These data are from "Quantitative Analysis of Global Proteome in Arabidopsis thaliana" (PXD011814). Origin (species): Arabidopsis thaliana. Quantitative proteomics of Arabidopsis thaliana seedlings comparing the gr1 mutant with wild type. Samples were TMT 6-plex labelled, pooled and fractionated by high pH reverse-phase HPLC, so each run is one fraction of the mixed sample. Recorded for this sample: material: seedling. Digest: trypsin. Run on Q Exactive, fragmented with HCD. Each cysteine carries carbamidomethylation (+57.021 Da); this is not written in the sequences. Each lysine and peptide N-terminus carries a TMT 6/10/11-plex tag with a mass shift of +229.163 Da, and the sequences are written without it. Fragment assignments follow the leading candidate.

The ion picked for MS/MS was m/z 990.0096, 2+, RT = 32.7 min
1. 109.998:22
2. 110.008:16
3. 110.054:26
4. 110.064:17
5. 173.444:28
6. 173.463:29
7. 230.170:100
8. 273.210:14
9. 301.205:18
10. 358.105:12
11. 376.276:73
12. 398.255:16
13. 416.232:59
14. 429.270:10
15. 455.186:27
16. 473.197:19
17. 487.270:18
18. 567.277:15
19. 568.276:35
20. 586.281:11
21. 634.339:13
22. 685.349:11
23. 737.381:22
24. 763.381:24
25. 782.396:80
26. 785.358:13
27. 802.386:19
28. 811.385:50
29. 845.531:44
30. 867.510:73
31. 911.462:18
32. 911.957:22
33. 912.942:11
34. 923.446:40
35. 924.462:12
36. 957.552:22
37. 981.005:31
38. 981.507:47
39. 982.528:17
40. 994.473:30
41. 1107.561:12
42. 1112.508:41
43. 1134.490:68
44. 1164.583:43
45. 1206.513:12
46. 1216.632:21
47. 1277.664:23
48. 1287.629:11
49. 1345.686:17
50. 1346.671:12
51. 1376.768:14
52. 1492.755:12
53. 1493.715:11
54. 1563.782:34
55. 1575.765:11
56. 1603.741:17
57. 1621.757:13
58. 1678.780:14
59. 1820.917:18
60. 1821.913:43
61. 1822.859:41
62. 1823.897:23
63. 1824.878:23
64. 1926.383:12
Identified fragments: intact tag 230.17, a1 273.21, b1 301.21, y1 376.28, b2 416.23, b3 487.27, b4 634.34, b5 763.38, y11²⁺ 782.40, y5 845.53, precursor-H2O²⁺ 981.01, precursor-NH3²⁺ 981.51, y6 982.53, b8 1134.49, y8 1216.63, y9 1345.69, y10 1492.76, y11 1563.78, b12 1603.74
Top candidate: ADAFEYADQVLEK + a sodium ion in place of a proton (+21.982 Da) (site open) [90%]
From protein: UPF0603 protein At1g54780, chloroplastic (At1g54780, Q9ZVL6)
Residues: 142-154
Taxon: Arabidopsis thaliana